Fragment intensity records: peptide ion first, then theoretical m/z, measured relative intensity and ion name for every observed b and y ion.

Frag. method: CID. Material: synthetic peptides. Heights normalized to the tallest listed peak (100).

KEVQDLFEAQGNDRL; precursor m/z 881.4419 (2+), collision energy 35
258.145 2 b2
288.203 13 y2
357.213 10 b3
387.199 1 y7 2+
403.230 4 y3
485.272 5 b4
495.251 1 b8 2+
517.273 5 y4
525.254 1 y9 2+
574.294 42 y5
600.299 29 b5
623.309 1 b11 2+
639.310 1 y11 2+
680.331 1 b12 2+
702.353 30 y6
703.339 8 y12 2+
713.383 18 b6
737.844 1 b13 2+
773.390 83 y7
815.895 21 b14 2+
817.394 5 y14 2+
860.451 23 b7
902.433 66 y8
989.494 29 b8
1049.501 100 y9
1060.531 18 b9
1162.585 86 y10
1188.589 22 b10
1245.611 3 b11
1277.612 52 y11
1359.654 3 b12
1405.671 28 y12
1474.681 15 b13
1504.739 31 y13
1630.782 1 b14
1633.782 16 y14

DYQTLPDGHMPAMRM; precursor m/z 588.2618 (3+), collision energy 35
219.104 1 y3 2+
279.098 8 b2
303.149 2 y5 2+
306.159 1 y2
368.669 5 y6 2+
407.156 6 b3
437.198 3 y7 2+
437.200 3 y3
465.709 8 y8 2+
508.204 9 b4
508.237 9 y4
514.228 40 b9 2+
523.222 14 y9 2+
571.749 100 y10 2+
579.748 52 b10 2+
605.290 6 y5
621.288 19 b5
628.274 19 b11 2+
628.291 19 y11 2+
678.815 58 y12 2+
718.341 9 b6
729.313 11 b13 2+
736.330 14 y6
742.844 31 y13 2+
807.364 21 b14 2+
824.376 1 y14 2+
833.368 2 b7
873.389 1 y7
890.389 1 b8
930.411 2 y8
1027.448 9 b9
1045.438 1 y9
1142.490 1 y10

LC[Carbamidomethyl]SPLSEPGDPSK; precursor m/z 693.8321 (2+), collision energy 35
234.145 2 y2
274.122 24 b2
331.198 33 y3
361.154 20 b3
365.174 1 y7 2+
446.225 2 y4
458.207 3 b4
465.232 1 y9 2+
503.246 2 y5
513.759 9 y10 2+
557.275 29 y11 2+
571.291 7 b5
600.299 81 y6
637.290 11 y12 2+
658.323 8 b6
729.341 15 y7
787.365 39 b7
816.373 29 y8
884.418 1 b8
929.457 6 y9
941.440 1 b9
1026.510 88 y10
1056.467 39 b10
1113.542 100 y11
1153.519 1 b11
1240.551 2 b12
1273.573 1 y12

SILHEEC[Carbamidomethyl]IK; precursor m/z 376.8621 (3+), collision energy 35
130.602 1 y2 2+
147.113 1 y1
201.123 12 b2
226.137 1 b4 2+
260.197 1 y2
275.139 1 y4 2+
314.207 1 b3
339.660 1 y5 2+
355.179 1 b6 2+
408.189 2 y6 2+
420.228 1 y3
435.195 1 b7 2+
451.266 1 b4
464.731 100 y7 2+
521.273 4 y8 2+
549.270 1 y4
580.309 1 b5
678.313 1 y5
709.352 1 b6
869.382 1 b7

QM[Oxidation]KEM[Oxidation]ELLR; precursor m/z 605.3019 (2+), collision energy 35
175.119 15 y1
267.123 1 b4 2+
276.101 23 b2
288.203 27 y2
339.186 2 y5 2+
401.287 55 y3
404.196 6 b3
467.755 36 y7 2+
518.246 21 b8 2+
530.330 30 y4
541.273 100 y8 2+
677.365 55 y5
680.274 9 b5
806.408 80 y6
809.317 17 b6
922.401 6 b7
934.503 80 y7
1035.485 17 b8
1081.538 12 y8

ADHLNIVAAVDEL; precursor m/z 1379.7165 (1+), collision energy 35
437.214 2 b4
475.240 1 y4
546.277 1 y5
551.257 9 b5
617.314 1 y6
664.341 25 b6
716.383 1 y7
763.410 39 b7
829.467 1 y8
834.447 39 b8
905.484 69 b9
943.509 2 y9
1004.552 100 b10
1056.594 1 y10
1119.579 37 b11
1193.652 15 y11
1248.622 73 b12
1308.679 1 y12